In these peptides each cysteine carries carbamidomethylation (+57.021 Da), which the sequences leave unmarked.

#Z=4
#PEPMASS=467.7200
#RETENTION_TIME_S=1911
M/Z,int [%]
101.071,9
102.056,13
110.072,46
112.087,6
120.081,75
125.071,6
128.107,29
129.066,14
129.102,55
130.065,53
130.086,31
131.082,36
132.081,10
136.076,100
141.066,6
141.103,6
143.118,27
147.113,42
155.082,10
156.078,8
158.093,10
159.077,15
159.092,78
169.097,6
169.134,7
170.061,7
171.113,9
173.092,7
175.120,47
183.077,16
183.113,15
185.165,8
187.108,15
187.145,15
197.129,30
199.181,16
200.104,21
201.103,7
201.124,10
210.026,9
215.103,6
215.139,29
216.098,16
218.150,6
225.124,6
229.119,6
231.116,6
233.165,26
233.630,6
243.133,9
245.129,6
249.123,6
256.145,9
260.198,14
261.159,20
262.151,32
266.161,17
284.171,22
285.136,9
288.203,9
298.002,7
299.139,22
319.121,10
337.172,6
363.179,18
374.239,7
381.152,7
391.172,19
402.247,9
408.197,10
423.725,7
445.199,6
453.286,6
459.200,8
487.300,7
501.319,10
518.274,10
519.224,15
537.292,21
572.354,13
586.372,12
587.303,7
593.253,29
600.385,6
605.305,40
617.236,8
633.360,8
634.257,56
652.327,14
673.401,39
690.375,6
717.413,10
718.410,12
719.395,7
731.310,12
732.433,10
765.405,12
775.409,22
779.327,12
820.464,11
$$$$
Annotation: Imm-W = 159.092 | Imm-F = 120.081 | b6-H2O = 634.257 | y1-H2O = 129.102 | Imm-H = 110.072 | y1 = 147.113 | y5 = 605.305 | y1-NH3 = 130.086 | y7 = 775.409 | y2 = 284.171 | b4-H2O = 391.172 | y2-H2O = 266.161 | b2-H2O = 183.077 | int(SAG) = 216.098 | a1 = 102.056 | b7-H2O = 731.310 | y4 = 518.274 | int(AAHQ) = 408.197 | Imm-Q = 101.071 | b8-H2O^2 = 459.200 | int(HQD) = 381.152 | y8^2 = 423.725 | a2 = 173.092
Best candidate: EAAHQDPWSAGLSSFHK 90%
Theoretical neutral mass: 1866.8649 Da
Precursor mass error: -7.5 ppm
Matched intensity: 36%
Cleavages seen: 6 of 16
Source protein: Dynein axonemal heavy chain 6 (DNAH6, Q9C0G6)
Organism: Homo sapiens
Measured neutral mass: 1866.851 Da
Stretches of unproven order: E1-S9, G11-L12, S14-F15

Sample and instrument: Taxonomy: Homo sapiens. Sample details: material: ejaculated spermatozoa. Proteins were proteolysed with trypsin. Fragmented by HCD.